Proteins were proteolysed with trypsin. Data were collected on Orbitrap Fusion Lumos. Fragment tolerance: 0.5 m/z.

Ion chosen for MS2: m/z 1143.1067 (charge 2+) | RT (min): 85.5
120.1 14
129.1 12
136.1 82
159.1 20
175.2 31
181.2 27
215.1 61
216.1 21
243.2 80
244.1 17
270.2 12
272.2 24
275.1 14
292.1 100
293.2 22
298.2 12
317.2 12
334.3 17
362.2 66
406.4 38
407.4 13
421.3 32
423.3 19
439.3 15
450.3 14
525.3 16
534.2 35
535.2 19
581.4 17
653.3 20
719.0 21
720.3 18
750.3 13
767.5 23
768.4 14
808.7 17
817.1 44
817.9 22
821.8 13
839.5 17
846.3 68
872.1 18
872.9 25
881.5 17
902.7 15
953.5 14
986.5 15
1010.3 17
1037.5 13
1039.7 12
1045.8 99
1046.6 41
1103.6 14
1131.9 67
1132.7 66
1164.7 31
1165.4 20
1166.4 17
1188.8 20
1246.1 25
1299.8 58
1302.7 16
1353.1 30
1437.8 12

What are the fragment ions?
y1 (175.2) | y2 (272.2) | y8 (839.5) | y10 (1039.7) | y12 (1299.8) | y13++ (719.0) | y15++ (817.1) | b2 (215.1) | b3 (362.2) | b4 (525.3) | b5 (653.3) | b6 (750.3) | b8 (986.5) | y16-H2O++ (872.1) | a3 (334.3) | imm. F (120.1) | imm. Y (136.1)

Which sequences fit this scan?
DVFYQPVHPYSIGLLNAVPR
Confidence: secure, 99%

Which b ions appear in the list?
b2, b3, b4, b5, b6 and b8.

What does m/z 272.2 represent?
For m/z 272.2, the assignment is y2: the last 2 residues (PR), charge 1+.